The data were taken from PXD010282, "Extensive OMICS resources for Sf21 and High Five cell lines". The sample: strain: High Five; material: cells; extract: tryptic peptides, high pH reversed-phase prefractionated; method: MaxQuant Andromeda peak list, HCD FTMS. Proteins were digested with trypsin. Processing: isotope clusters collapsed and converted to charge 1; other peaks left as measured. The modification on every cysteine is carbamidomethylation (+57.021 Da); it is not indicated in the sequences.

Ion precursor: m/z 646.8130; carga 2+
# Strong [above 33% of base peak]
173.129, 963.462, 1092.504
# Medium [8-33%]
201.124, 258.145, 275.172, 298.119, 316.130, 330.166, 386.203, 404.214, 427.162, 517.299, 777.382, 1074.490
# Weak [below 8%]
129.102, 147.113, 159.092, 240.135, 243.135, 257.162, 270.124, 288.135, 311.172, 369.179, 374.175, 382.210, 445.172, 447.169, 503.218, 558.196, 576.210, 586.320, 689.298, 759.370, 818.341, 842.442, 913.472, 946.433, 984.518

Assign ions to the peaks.
mz,ion
147.113,y1 +K
275.172,y2 +Q
404.214,y3 +E
517.299,y4 +L
777.382,y6 +EM
963.462,y7 +W
1092.504,y8 +E
201.124,b2 +SI
330.166,b3 +E
129.102,y1-H2O
257.162,y2-H2O
258.145,y2-NH3
386.203,y3-H2O
759.370,y6-H2O
946.433,y7-NH3
1074.490,y8-H2O
173.129,a2
243.135,int. IE
288.135,int. EW-CO
298.119,int. EW-H2O
316.130,int. EW
374.175,int. EML
427.162,int. EWE-H2O
445.172,int. EWE
447.169,int. WEM
503.218,int. EMLE
576.210,int. EWEM
159.092,imm W

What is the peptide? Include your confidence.
SIEWEMLEQK (99%)

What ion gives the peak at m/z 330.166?
The m/z 330.166 peak is b3, meaning the first 3 residues (SIE), charge 1+.

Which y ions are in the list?
y1, y2, y3, y4, y6, y7 and y8.

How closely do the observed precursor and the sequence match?
Calc. m/z 646.8132, error -0.3 ppm.

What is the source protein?
protein kinase C (LOC118271914, A0A9R0DN94, Spodoptera frugiperda), residues 628 to 637; number of other genes with the same peptide: 1.